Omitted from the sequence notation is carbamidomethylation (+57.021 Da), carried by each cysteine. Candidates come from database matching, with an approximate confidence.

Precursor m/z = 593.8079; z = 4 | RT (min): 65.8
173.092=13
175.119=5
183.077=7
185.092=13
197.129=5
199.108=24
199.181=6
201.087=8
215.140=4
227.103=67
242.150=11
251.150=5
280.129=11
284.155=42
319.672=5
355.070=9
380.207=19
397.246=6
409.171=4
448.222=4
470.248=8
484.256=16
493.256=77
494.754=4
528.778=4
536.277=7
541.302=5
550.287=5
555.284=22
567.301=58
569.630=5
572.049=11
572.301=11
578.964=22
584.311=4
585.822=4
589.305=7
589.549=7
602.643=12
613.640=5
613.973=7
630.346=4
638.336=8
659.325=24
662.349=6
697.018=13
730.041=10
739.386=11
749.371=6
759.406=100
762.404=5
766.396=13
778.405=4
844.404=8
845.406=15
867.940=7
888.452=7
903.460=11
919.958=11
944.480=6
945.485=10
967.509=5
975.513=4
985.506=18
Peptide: SPVLHFYVRPSGHEGAAPGHTR (99%)
Formula: C106H158N34O29
Bonds covered: 12 of 21
From protein: Phosphoribosylformylglycinamidine synthase (PFAS, O15067)
Position in protein: 2-23
Precursor neutral mass: 2371.202 Da
Residues whose order the peaks leave open: F6-H13, G19-T21
Matched peaks: 175.119 y1 | 185.092 b2 | 197.129 internal PV | 251.150 internal LH | 284.155 b3 | 319.672 y6 2+ | 397.246 b4 | 448.222 y9 2+ | 470.248 y4 | 493.256 b13 3+ | 536.277 b14 3+ | 541.302 b9-H2O 2+ | 555.284 b15 3+ | 567.301 y5 | 572.049 y21 4+ | 572.301 y21 4+ 13C | 578.964 b16 3+ | 589.305 precursor-H2O 4+ | 589.549 precursor-NH3 4+ | 602.643 b17 3+ | 613.640 y17 3+ | 613.973 y17 3+ 13C | 638.336 y6 | 659.325 y18 3+ | 662.349 b12-NH3 2+ | 697.018 y19 3+ | 730.041 y20 3+ | 739.386 b13 2+ | 749.371 y8-NH3 | 762.404 y21 3+ | 766.396 y8 | 867.940 b16 2+ | 903.460 b17 2+ | 919.958 y17 2+

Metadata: The specimen is from Homo sapiens. Experimental condition: material: glioblastoma cell line cells. These are HCD spectra.